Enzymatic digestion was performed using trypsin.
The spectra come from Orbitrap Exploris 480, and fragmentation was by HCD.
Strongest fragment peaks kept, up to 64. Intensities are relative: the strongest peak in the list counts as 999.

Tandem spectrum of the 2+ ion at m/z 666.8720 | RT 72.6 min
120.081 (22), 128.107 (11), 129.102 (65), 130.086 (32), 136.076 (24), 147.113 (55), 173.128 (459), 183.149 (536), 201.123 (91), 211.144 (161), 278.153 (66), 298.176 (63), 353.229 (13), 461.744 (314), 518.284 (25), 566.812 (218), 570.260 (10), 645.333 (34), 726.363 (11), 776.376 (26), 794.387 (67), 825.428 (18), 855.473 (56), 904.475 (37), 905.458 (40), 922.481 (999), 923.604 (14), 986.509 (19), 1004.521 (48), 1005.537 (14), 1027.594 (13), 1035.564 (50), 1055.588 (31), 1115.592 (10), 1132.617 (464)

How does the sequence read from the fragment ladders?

For the precursor at m/z 666.8720 in charge state 2+, the neutral mass is 1331.729 Da.

y series, C-terminal residue first, counted from water plus a proton (19.018):
y1 147.113: +128.095 = K
y2 278.153: +131.040 = M
y4 570.260: +292.107 = tentatively E + Y, order unknown
y5 726.363: +156.103 = R
y6 825.428: +99.065 = V
y7 922.481: +97.053 = P
y8 1035.564: +113.083 = L/I
y9 1132.617: +97.053 = P
Intact peptide (MH+) less the final y ion: 200.12 = tentatively L/I + S, or T + V, order unknown

b ladder (N-terminus first), start = proton (1.007):
b2 201.123: +200.116 = tentatively L/I + S, or T + V, order unknown
b3 298.176: +97.053 = P
b(n) 1055.588: +757.412 = a stretch that the mass alone does not identify
End of the b ladder to MH+ - H2O: 259.14 = tentatively K + M, order unknown

Together the steps give <gap 200.116>PLPVR<gap 292.107>MK, with each open stretch written as its mass. L = Leu or Ile.

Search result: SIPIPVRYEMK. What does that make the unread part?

- SI: calculated 200.116, observed 200.116
- YE: calculated 292.106, observed 292.107
Its calculated mass is 1331.727 Da, and the precursor gives 1331.729.

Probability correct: 99%
Peak annotations:
y1-H2O	129.102
y1-NH3	130.086
imm(Y)	136.076
y1	147.113
a2	173.128
int(IP-CO)	183.149
b2	201.123
int(IP)	211.144
y2	278.153
b3	298.176
int(PVR)	353.229
y7^2	461.744
y8^2	518.284
y9^2	566.812
y4	570.260
int(PVRYE)	645.333
y5	726.363
int(PVRYEM)	776.376
y6	825.428
y7-H2O	904.475
y7-NH3	905.458
y7	922.481
a9	1027.594
y8	1035.564
b9	1055.588
y9-NH3	1115.592
y9	1132.617